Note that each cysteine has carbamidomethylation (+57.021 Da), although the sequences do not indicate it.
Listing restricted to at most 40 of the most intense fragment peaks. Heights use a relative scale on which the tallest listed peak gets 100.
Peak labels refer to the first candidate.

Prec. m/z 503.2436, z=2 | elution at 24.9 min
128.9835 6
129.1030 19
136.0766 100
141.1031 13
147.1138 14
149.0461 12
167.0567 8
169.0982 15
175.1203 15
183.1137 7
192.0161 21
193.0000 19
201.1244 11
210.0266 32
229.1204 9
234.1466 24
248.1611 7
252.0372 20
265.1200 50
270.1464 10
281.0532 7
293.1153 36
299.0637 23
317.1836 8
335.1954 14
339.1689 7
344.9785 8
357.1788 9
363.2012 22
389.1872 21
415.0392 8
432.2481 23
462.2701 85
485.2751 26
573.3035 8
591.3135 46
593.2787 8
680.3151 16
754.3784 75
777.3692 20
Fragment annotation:
y1: 147.1138
y2: 248.1611
y5: 593.2787
y6: 680.3151
y7: 777.3692
y7++: 389.1872
b2: 229.1204
y1-H2O: 129.1030
a2: 201.1244
Proposed peptide: LDPSSEETK
Conf.: fairly confident
Chemical formula: C41H68N10O19
Theoretical neutral mass: 1004.4662 Da
Precursor mass error: +6.4 ppm
Backbone bonds with an ion: 5 of 8
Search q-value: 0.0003
Neutral mass: 1004.473 Da
Order not fixed by the main ion series: L1-D2, S5-E7

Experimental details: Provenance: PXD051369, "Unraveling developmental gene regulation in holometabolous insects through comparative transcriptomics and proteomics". organism=Bombyx mori. Conditions of this sample: material: whole animal; time: egg, freshly laid (white); stage: egg. Digestion enzyme: trypsin. Spectra from Orbitrap Exploris 480, fragmentation method HCD.